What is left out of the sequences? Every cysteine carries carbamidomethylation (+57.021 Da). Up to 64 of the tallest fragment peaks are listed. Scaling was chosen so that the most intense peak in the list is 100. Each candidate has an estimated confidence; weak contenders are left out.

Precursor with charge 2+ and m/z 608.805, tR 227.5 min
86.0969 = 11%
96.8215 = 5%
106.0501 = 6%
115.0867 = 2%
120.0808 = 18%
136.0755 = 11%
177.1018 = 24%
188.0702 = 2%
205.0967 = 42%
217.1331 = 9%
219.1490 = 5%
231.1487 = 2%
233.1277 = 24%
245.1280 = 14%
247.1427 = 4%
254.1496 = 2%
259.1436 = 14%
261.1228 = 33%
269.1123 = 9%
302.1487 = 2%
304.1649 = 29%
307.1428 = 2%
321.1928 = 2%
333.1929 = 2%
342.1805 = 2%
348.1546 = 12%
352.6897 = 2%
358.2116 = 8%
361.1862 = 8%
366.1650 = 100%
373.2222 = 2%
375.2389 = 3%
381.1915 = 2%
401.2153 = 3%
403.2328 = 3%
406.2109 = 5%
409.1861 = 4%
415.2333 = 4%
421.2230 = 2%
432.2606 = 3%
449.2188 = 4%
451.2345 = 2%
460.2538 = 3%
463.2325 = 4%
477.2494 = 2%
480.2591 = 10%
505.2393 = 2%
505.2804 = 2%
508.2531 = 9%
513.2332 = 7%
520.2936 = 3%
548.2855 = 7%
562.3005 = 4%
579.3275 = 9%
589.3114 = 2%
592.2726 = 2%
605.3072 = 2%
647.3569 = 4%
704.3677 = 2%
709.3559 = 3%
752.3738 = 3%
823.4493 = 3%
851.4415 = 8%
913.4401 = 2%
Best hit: GFVFGVPFPYS, 99%
PTMs: none | Calculated monoisotopic mass: 1215.5964 Da | Precursor neutral mass: 1215.595 Da | Peptide ends: one end was not made by the enzyme | Order not shown by the fragments: G1-F2, V6-P7
Matched peaks:
106.0501  y1
120.0808  imm F
136.0755  imm Y
177.1018  a2
205.0967  b2
217.1331  int(PF-CO)
219.1490  int(FV-CO)
233.1277  int(PY-CO)
245.1280  int(PF)
247.1427  int(FV)
254.1496  int(GVP)
261.1228  int(PY)
269.1123  y2
304.1649  b3
342.1805  int(PFP)
348.1546  y3-H2O
366.1650  y3
401.2153  int(FGVP)
403.2328  int(VFGV)
451.2345  b4
480.2591  a5
505.2393  int(PFPY)
508.2531  b5
513.2332  y4
589.3114  b6-H2O
592.2726  y5-H2O
704.3677  b7
709.3559  y6
823.4493  a8
851.4415  b8
913.4401  y8

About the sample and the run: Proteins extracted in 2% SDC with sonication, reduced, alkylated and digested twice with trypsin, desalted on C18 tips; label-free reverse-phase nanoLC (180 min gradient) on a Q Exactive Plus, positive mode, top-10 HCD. Experimental condition: organism: Synechococcus; treatment: uninfected. For digestion, trypsin was used. Spectra were acquired by HCD fragmentation.